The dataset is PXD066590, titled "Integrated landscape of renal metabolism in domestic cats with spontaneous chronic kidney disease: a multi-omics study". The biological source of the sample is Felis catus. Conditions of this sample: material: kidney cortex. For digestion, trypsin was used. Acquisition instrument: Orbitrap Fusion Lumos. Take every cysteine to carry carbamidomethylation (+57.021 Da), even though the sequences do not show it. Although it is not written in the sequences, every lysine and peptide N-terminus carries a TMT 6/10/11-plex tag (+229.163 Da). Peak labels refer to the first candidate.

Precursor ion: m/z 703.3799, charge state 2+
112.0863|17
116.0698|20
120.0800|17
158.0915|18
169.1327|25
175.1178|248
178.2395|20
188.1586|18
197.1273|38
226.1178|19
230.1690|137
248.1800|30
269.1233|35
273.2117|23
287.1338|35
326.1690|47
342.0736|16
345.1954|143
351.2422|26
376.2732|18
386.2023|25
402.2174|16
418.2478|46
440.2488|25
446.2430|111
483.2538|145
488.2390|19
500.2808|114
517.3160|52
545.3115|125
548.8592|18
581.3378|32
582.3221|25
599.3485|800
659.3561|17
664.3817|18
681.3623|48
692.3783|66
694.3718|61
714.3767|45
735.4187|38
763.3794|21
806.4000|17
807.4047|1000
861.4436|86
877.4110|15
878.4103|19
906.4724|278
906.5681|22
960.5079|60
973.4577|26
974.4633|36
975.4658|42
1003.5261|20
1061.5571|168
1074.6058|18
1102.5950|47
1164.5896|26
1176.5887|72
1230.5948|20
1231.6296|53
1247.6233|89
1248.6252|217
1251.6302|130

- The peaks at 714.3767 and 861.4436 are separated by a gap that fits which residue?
  The gap is 147.0669, which matches phenylalanine (F), residue mass 147.0684.

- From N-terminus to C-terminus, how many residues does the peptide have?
  A total of 10 residues.

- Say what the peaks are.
  m/z 112.0863: immonium R-NH3
m/z 120.0800: immonium F
m/z 158.0915: y1-NH3
m/z 169.1327: internal-VP-CO
m/z 175.1178: y1
m/z 197.1273: internal-VP
m/z 230.1690: cleaved tag
m/z 287.1338: y2-NH3
m/z 326.1690: internal-PVE
m/z 345.1954: b1
m/z 386.2023: y3-NH3
m/z 418.2478: a2
m/z 446.2430: b2
m/z 483.2538: y4-NH3
m/z 500.2808: y4
m/z 517.3160: a3
m/z 545.3115: b3
m/z 581.3378: y5-H2O
m/z 582.3221: y5-NH3
m/z 599.3485: y5
m/z 664.3817: a4
m/z 692.3783: b4
m/z 694.3718: precursor-H2O(2+)
m/z 714.3767: y6
m/z 807.4047: b5
m/z 861.4436: y7
m/z 906.4724: b6
m/z 960.5079: y8
m/z 1003.5261: b7
m/z 1061.5571: y9
m/z 1102.5950: b8
m/z 1231.6296: b9

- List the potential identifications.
  DTVFDVPVER 99%

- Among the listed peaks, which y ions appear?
  y1, y4, y5, y6, y7, y8 and y9.

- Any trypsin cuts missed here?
  Missed sites: 0.

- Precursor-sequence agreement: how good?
  Calc. m/z 703.3799, error 0.0 ppm.